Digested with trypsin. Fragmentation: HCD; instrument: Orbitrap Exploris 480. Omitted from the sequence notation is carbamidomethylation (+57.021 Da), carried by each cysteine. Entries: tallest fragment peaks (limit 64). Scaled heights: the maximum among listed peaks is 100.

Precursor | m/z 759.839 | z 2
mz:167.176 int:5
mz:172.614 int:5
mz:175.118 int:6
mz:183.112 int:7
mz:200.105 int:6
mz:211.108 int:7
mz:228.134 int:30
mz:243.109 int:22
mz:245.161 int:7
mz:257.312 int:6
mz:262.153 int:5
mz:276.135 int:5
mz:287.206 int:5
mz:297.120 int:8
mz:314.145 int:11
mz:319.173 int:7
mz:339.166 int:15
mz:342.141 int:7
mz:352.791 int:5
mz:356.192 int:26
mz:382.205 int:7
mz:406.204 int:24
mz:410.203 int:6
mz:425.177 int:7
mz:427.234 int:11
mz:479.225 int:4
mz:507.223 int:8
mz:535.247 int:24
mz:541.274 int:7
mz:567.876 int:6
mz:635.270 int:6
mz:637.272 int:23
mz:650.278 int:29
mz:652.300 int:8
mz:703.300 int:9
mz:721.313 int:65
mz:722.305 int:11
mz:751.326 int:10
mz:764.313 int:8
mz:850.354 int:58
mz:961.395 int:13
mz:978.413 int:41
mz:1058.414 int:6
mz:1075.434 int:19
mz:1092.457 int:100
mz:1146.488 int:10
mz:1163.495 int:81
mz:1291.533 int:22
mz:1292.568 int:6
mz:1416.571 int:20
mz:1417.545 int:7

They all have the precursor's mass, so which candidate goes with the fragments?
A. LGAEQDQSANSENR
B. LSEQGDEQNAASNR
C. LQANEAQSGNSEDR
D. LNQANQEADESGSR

Answer: D

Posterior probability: 90%
Explained peaks: 1092.457 [y10], 1163.495 [y11], 721.313 [y7], 850.354 [y8], 978.413 [y9], 228.134 [b2], 650.278 [y6], 356.192 [b3], 535.247 [y5], 406.204 [y4], 637.272 [y12-H2O^2], 243.109 [int NQ], 1075.434 [y10-NH3], 339.166 [b3-NH3], 961.395 [y9-NH3], 314.145 [int NQA], 427.234 [b4], 751.326 [p-NH3^2], 703.300 [y13^2], 652.300 [b6-NH3], 319.173 [y3], 211.108 [b2-NH3], 541.274 [b5], 200.105 [int QA], 410.203 [b4-NH3], 175.118 [y1], 262.153 [y2]